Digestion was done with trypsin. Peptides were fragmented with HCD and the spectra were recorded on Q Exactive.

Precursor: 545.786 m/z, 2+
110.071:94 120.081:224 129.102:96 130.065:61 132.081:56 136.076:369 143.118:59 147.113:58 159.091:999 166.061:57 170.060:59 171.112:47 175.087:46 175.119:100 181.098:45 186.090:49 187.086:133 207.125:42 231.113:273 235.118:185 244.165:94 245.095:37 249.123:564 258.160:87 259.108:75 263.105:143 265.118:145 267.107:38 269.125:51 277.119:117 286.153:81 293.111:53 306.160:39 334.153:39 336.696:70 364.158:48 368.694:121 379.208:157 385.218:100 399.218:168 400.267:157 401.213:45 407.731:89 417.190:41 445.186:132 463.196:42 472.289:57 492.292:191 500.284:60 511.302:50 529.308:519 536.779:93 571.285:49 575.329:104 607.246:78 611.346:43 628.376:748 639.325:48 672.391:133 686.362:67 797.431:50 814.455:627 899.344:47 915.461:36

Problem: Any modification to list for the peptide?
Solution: No modifications to list.

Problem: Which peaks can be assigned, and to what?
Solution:
* 147.113 = y1+ +K
* 244.165 = y2+ +P
* 400.267 = y3+ +R
* 529.308 = y4+ +E
* 628.376 = y5+ +V
* 814.455 = y6+ +W
* 407.731 = y6++
* 277.119 = b2+ +EF
* 463.196 = b3+ +W
* 129.102 = y1-H2O+
* 511.302 = y4-H2O+
* 611.346 = y5-NH3+
* 797.431 = y6-NH3+
* 399.218 = y6-NH3++
* 259.108 = b2-H2O+
* 445.186 = b3-H2O+
* 249.123 = a2+
* 536.779 = precursor-H2O++
* 258.160 = int WV-CO
* 286.153 = int WV
* 306.160 = int FW-CO
* 334.153 = int FW
* 385.218 = int VER
* 120.081 = immonium F
* 159.091 = immonium W

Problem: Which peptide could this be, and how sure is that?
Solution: EFWVERPK - 99%

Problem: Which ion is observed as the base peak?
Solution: Peak m/z 159.091 -> immonium W: the immonium ion of tryptophan.